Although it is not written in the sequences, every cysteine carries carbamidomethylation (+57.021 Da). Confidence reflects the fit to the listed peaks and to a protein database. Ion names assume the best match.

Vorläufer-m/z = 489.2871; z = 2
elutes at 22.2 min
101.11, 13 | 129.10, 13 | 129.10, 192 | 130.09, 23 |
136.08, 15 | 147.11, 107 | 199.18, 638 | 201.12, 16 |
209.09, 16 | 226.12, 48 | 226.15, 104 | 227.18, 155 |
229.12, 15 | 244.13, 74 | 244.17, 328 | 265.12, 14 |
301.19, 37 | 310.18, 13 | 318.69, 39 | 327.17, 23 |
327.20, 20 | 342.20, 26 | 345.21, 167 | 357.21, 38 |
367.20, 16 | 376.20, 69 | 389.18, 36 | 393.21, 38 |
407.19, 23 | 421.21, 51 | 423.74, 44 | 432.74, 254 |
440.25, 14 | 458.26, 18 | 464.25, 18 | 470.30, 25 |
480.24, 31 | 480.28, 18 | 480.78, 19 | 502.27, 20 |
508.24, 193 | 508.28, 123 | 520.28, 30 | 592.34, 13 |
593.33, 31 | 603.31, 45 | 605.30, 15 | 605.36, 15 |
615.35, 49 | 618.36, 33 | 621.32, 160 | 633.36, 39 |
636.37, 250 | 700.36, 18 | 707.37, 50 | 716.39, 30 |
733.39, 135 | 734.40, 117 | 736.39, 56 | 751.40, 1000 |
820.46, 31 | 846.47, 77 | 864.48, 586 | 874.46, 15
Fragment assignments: y1+ (147.11) | y2+ (244.17) | y3+ (345.21) | y4+ (508.28) | y5+ (636.37) | y5++ (318.69) | y6+ (751.40) | y6++ (376.20) | y7+ (864.48) | y7++ (432.74) | b2+ (227.18) | b3+ (342.20) | b4+ (470.30) | b5+ (633.36) | y1-H2O+ (129.10) | y1-NH3+ (130.09) | y2-H2O+ (226.15) | y3-H2O+ (327.20) | y5-H2O+ (618.36) | y5-NH3++ (310.18) | y6-H2O+ (733.39) | y6-H2O++ (367.20) | y7-H2O+ (846.47) | y7-H2O++ (423.74) | b5-H2O+ (615.35) | b6-H2O+ (716.39) | a2+ (199.18) | a5+ (605.36) | p-H2O++ (480.28) | int. LD-CO (201.12) | int. LD (229.12) | int. DK (244.13) | int. YT (265.12) | int. LDK (357.21) | int. KYT (393.21) | int. DKY (407.19) | int. DKYT (508.24) | int. LDKY (520.28) | imm. K (101.11) | imm. Y (136.08) | p-H2O++ iso1 (480.78)
Putative peptide: ILDKYTPK
Est. probability: 99%
Also possible: nothing close
Modified residues: none; Chemical formula: C46H76N10O13; Calculated monoisotopic mass: 976.5593 Da; Precursor mass error: +0.3 ppm; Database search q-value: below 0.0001; Protein: Phosphoribosylformylglycinamidine cyclo-ligase (Fjoh_2353, A5FHD4); Protein positions: 276-283; Order not shown by the fragments: none

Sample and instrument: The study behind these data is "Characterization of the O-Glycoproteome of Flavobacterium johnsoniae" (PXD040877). The sample originates from Flavobacterium johnsoniae UW101. Experimental condition: strain: UW101; extract: SDS-PAGE gel bands, trypsin digest. Cleaved with trypsin. The instrument in this experiment was Orbitrap Fusion Lumos.